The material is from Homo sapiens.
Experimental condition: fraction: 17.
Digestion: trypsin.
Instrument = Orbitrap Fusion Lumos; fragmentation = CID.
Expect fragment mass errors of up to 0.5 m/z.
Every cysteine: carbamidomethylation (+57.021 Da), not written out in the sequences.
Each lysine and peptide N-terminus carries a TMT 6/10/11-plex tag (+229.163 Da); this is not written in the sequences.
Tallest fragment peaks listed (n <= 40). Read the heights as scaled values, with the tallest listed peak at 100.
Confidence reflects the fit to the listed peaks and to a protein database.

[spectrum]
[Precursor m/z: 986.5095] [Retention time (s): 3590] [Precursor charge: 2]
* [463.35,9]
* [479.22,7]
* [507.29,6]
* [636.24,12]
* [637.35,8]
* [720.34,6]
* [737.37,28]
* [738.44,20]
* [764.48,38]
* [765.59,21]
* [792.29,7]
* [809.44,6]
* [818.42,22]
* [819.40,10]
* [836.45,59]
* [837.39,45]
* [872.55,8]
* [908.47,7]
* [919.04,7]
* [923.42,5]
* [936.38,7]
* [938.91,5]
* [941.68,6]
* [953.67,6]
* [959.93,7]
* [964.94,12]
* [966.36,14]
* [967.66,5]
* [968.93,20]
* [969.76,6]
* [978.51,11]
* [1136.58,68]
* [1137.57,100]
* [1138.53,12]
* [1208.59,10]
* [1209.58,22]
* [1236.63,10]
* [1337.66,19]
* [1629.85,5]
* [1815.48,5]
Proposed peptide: NYETVPCDSTISK (99%)
PTMs: only the fixed ones | Formula: C79[13C]8H140N18[15N]2O29S | Error: +1.0 ppm
Assignments: 463.35 is y2 | 479.22 is a2 | 507.29 is b2 | 636.24 is b3 | 720.34 is b4-NH3 | 737.37 is b4 | 764.48 is y5 | 765.59 is y5 M+1 | 818.42 is b5-H2O | 836.45 is b5 | 1136.58 is y8 | 1208.59 is b8